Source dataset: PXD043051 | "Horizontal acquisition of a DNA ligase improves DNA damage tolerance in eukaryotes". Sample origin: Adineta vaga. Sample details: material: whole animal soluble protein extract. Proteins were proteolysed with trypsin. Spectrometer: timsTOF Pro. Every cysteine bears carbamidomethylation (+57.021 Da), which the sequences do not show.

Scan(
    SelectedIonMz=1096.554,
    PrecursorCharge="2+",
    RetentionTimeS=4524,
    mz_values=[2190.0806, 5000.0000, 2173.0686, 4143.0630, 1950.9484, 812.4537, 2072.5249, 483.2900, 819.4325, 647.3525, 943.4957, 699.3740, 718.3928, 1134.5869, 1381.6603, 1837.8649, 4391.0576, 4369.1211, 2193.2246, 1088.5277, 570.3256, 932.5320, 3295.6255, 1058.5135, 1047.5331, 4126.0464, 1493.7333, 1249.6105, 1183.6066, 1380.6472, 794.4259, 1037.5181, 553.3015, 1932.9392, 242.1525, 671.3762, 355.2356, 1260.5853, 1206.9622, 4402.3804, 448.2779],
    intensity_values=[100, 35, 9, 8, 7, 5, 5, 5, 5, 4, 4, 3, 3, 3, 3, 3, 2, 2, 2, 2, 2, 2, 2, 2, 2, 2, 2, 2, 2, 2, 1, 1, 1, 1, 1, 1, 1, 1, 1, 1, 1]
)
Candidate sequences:
#1 LQIQSELMDSDLTGCQIIK (99%)
Formula: C92H158N24O33S2; Bonds covered: 13 of 18; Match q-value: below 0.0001; Measured neutral mass: 2191.093 Da
Ion assignments: y17 = 1950.95, b7 = 812.45, b4 = 483.29, y7 = 819.43, b8 = 943.50, b6 = 699.37, y6 = 718.39, y10 = 1134.59, y16 = 1837.86, b5 = 570.33, y8 = 932.53, b9 = 1058.51, y9 = 1047.53, y13 = 1493.73, y11 = 1249.61, y12 = 1380.65, b7-H2O = 794.43, b5-NH3 = 553.30, b17 = 1932.94, b2 = 242.15, a6 = 671.38, b3 = 355.24, b11 = 1260.59